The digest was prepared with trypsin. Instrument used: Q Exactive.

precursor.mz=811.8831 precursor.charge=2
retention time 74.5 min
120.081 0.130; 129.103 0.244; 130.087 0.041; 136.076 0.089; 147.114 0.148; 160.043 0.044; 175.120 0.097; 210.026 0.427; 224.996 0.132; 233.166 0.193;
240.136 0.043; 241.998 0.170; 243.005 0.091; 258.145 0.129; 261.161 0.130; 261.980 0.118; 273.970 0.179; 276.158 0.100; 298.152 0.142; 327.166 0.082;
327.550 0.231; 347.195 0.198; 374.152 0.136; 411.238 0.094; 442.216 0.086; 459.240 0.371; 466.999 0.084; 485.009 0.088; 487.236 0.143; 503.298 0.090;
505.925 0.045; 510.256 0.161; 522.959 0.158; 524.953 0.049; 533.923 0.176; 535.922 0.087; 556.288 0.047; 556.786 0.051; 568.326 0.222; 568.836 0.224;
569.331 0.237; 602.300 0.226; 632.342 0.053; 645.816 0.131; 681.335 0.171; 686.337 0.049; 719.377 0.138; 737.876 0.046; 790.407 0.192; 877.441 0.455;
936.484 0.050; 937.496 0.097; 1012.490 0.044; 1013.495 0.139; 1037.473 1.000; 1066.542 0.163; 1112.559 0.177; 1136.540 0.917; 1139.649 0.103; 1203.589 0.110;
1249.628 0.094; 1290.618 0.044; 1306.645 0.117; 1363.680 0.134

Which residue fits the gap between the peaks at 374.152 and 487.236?
The gap amounts to 113.084; the matching residue is leucine or isoleucine (L/I) at residue mass 113.084.

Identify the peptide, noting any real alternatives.
AGMGGIVC(+57.02)SASEASAVR
ID confidence: confident, 99%
Runners-up: none in contention

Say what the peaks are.
  175.120 y1
  240.136 internal SAV-H2O
  258.145 internal SAV
  374.152 b5
  459.240 a6
  487.236 b6
  503.298 y5
  632.342 y6
  719.377 y7
  790.407 y8
  877.441 y9
  1037.473 y10
  1136.540 y11
  1249.628 y12
  1306.645 y13
  1363.680 y14
Probable co-eluting peptide: FLASHEAQQVYAEK, 2+, precursor 810.90. Ions: y1 147.114, b2 261.161, y2 276.158, y3 347.195, y4 510.256, b5 556.288, y8 936.484, b9 1012.490